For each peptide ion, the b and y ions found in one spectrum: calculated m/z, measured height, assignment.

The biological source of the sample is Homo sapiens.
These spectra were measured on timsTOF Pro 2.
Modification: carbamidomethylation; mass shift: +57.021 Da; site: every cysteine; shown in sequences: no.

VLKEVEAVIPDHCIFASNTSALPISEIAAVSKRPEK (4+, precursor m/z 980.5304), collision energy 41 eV
491.303  22 (b9^2),
529.309  48 (y4),
698.408  20 (b6),
744.436  24 (y6),
762.941  100 (y14^2),
802.429  44 (b14^2),
911.482  74 (b16^2),
914.542  20 (y8),
1062.543  42 (b19^2),
1295.189  56 (y24^2),
1631.855  20 (b31^2)

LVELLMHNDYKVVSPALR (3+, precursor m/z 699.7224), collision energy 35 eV
213.160  49 (b2),
342.202  40 (b3),
455.286  42 (b4),
456.293  56 (y4),
516.814  40 (y9^2),
543.325  49 (y5),
568.370  42 (b5),
631.349  11 (y11^2),
642.393  56 (y6),
699.411  26 (b6),
699.878  40 (y12^2),
728.387  43 (b12^2),
741.462  100 (y7),
765.398  48 (y13^2),
821.940  12 (y14^2),
869.557  30 (y8),
869.963  29 (b15^2),
878.482  32 (y15^2),
943.004  60 (y16^2),
992.538  43 (y17^2),
1032.620  11 (y9),
1065.540  27 (b9),
1228.603  67 (b10),
1261.690  11 (y11),
1398.749  68 (y12)

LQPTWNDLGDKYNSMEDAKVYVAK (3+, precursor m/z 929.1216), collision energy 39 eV
317.218  100 (y3),
480.282  21 (y4),
579.350  25 (y5),
620.816  69 (y11^2),
626.330  10 (b5),
707.445  9 (y6),
759.369  10 (y13^2),
778.482  9 (y7),
880.930  24 (y15^2),
893.509  25 (y8),
909.441  34 (y16^2),
965.983  10 (y17^2),
1039.960  9 (b18^2),
1080.518  68 (y19^2),
1153.592  20 (y10),
1173.557  9 (y20^2),
1272.607  82 (y22^2),
1431.690  9 (b12)

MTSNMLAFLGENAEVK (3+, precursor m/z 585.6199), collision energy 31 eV
375.224  90 (y3),
434.170  54 (b4),
560.304  77 (y5),
565.211  100 (b5),
746.368  40 (y7),
749.332  52 (b7),
859.452  83 (y8),
1006.520  71 (y9),
1077.557  90 (y10)

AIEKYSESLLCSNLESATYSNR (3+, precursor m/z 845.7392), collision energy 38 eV
376.194  35 (y3),
442.266  98 (b4),
511.264  79 (b9^2),
539.257  35 (y4),
605.329  44 (b5),
640.305  71 (y5),
647.821  100 (b11^2),
711.342  39 (y6),
798.374  66 (y7),
821.404  68 (b7),
908.436  84 (b8),
927.417  34 (y8),
1021.520  97 (b9),
1040.501  44 (y9),
1134.604  92 (b10),
1154.544  44 (y10),
1176.045  84 (y20^2),
1241.576  37 (y11),
1294.635  34 (b11),
1495.710  18 (b13)

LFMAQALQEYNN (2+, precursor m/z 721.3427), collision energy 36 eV
247.104  58 (y2),
261.160  100 (b2),
392.200  73 (b3),
410.167  38 (y3),
463.237  35 (b4),
539.210  42 (y4),
591.296  40 (b5),
662.333  35 (b6),
667.268  66 (y5),
775.417  18 (b7),
780.352  21 (y6),
851.389  22 (y7),
903.476  20 (b8),
979.448  8 (y8),
1032.518  23 (b9),
1050.485  8 (y9),
1195.582  18 (b10)

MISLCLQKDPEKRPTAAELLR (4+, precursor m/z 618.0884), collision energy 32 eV
301.187  67 (y5^2),
332.164  73 (b3),
401.287  43 (y3),
513.806  43 (y9^2),
577.854  75 (y10^2),
605.279  48 (b5),
672.404  90 (y6),
690.902  65 (y12^2),
748.415  65 (y13^2),
812.462  100 (y14^2),
870.504  80 (y8),
876.492  38 (y15^2),
933.034  65 (y16^2),
970.508  18 (b17^2),
1013.049  53 (y17^2),
1113.107  42 (y19^2),
1380.796  33 (y12)

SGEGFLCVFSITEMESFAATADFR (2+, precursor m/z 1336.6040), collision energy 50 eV
322.187  69 (y2),
437.214  34 (y3),
478.193  42 (b5),
508.251  15 (y4),
591.277  31 (b6),
609.299  37 (y5),
680.336  100 (y6),
751.308  36 (b7),
751.373  16 (y7),
850.376  78 (b8),
898.442  18 (y8),
985.474  66 (y9),
997.445  43 (b9),
1084.477  15 (b10),
1114.516  82 (y10),
1197.561  67 (b11),
1245.557  40 (y11),
1374.599  31 (y12),
1427.651  66 (b13),
1475.647  72 (y13),
1588.731  64 (y14),
1675.763  33 (y15)

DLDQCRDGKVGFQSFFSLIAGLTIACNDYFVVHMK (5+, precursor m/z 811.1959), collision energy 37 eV
278.153  32 (y2),
415.212  12 (y3),
514.281  44 (y4),
656.794  29 (y10^2),
692.313  100 (y11^2),
696.322  12 (b12^2),
748.855  11 (y12^2),
760.417  26 (y6),
788.336  51 (b6),
799.379  38 (y13^2),
877.402  51 (b15^2),
884.431  30 (y15^2),
919.950  51 (y16^2),
994.452  78 (b17^2),
1038.508  25 (y8),
1050.994  11 (b18^2),
1107.536  11 (b19^2),
1143.055  42 (b20^2),
1187.547  30 (b10),
1312.581  47 (y10),
1383.618  14 (y11),
1391.637  60 (b12),
1496.703  53 (y12),
1597.750  11 (y13),
1606.728  32 (b14)

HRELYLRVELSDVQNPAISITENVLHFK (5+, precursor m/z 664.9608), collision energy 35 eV
294.181  35 (y2),
594.325  26 (y10^2),
598.830  81 (b9^2),
643.393  41 (y5),
655.372  30 (b10^2),
756.402  51 (b12^2),
757.436  28 (y6),
805.936  100 (b13^2),
812.441  11 (b6),
855.962  74 (y15^2),
869.965  45 (b14^2),
886.478  62 (y7),
926.987  75 (b15^2),
987.526  38 (y8),
1011.032  28 (b17^2),
1187.642  12 (y10),
1300.726  32 (y11)